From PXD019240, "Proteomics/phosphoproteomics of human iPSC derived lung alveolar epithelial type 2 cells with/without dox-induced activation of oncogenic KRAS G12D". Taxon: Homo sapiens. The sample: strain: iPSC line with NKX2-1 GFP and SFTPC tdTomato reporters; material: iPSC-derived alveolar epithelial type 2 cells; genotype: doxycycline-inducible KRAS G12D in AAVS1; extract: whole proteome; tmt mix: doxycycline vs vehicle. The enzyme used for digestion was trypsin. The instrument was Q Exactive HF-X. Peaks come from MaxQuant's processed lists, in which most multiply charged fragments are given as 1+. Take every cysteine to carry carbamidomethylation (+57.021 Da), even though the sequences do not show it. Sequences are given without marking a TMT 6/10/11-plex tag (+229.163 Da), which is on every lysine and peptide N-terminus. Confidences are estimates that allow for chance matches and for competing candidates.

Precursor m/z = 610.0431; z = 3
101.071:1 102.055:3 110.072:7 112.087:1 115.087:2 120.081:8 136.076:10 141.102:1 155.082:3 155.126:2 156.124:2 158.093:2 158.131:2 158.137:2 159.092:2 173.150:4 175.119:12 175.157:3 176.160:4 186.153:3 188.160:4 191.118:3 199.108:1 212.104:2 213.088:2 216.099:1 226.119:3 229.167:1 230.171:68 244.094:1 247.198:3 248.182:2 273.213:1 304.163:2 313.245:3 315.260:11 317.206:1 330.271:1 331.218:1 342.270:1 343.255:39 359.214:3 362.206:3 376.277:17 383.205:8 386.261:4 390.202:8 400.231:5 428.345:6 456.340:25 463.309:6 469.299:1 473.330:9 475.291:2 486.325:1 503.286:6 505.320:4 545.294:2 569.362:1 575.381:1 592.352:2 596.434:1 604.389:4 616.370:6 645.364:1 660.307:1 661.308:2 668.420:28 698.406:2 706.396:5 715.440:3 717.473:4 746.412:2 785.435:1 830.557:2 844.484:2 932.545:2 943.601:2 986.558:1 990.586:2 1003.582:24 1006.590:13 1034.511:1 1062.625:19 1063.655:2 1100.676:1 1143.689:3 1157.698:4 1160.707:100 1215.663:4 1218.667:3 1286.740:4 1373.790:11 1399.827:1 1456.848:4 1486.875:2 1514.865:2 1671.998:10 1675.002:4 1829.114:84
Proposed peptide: LIPDPKNESK, confident, 99%
Calculated monoisotopic mass: 1827.1074 Da | Matched intensity: 45% | Cleavages seen: 8 of 9 | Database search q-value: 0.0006 | Source protein: Protein kinase C alpha type (PRKCA, P17252) | Organism: Homo sapiens
Ions assigned:
ion	m/z
y6	1160.707
intact tag	230.171
b1	343.255
b4	668.420
b2	456.340
y1	376.277
a1	315.260
a2	428.345
y2	463.309
y4	706.396
Imm-E	102.055
y6-17	1143.689
y3	592.352
internal PKNE	698.406
y5	1063.655
internal PKN	569.362
internal PKNES	785.435